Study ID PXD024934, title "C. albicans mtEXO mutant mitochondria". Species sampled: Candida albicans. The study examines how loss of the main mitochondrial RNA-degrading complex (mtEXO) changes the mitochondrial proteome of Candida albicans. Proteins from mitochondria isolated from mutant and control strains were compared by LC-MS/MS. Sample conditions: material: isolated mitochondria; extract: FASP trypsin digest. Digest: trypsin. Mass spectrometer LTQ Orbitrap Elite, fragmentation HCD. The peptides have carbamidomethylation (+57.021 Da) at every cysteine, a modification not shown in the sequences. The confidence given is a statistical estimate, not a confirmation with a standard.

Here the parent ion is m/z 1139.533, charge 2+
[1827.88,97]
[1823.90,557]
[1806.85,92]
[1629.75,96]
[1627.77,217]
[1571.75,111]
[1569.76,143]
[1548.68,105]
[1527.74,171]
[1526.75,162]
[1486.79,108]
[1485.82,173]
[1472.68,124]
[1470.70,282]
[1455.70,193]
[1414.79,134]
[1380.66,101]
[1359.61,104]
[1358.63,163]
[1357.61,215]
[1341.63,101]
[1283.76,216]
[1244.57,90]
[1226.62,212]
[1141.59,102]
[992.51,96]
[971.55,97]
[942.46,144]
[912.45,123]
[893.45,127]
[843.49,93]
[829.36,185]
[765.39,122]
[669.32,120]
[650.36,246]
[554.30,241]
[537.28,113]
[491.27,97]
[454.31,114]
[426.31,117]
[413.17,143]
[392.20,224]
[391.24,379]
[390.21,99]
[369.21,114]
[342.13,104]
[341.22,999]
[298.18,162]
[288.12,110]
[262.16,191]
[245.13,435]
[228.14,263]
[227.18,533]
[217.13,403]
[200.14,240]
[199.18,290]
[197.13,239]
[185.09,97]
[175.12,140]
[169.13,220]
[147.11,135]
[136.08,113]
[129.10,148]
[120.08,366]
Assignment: DDSPFFVLNSDVICDYPFK (fairly high)
Calculated mass: 2277.0300 Da | Backbone bonds with an ion: 9 of 18 | Protein's organism: Candida albicans | Order not fixed by the main ion series: D1-F6, N9-V12, P17-F18
Annotation:
  120.08 F immonium
  129.10 y1-H2O
  136.08 Y immonium
  147.11 y1
  391.24 y3
  537.28 y4-NH3
  554.30 y4
  669.32 y5
  829.36 y6
  942.46 y7
  1357.61 y11
  1470.70 y12
  1569.76 y13